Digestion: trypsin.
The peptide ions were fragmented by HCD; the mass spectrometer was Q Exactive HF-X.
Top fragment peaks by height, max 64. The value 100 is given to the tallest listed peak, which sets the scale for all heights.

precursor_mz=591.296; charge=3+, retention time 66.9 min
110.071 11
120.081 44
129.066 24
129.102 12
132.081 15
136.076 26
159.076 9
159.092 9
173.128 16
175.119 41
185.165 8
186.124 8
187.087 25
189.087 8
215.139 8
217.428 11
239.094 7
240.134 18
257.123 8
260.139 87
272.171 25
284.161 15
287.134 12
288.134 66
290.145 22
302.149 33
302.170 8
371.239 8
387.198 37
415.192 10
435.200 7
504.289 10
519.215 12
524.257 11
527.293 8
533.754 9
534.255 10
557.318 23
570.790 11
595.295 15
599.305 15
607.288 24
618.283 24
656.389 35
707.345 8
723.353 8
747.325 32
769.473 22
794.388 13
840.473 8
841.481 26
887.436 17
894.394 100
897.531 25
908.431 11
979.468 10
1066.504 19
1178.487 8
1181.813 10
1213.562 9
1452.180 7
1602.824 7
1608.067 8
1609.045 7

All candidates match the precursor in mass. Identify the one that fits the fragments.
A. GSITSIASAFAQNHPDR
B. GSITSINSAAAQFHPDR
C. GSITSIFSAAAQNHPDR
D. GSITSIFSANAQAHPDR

Option D.

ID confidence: 99%
Interpreted peaks:
H immonium: 110.07
F immonium: 120.08
y1: 175.12
b3-H2O: 240.13
ANA internal: 257.12
SIT-H2O internal: 284.16
y2: 290.15
SIT internal: 302.17
y3: 387.20
y4: 524.26
y10++: 533.75
y10++ iso1: 534.26
y5: 595.30
y11++: 607.29
y13++: 707.35
y6: 723.35
y7: 794.39
y8: 908.43
y9: 979.47
y10: 1066.50
y11: 1213.56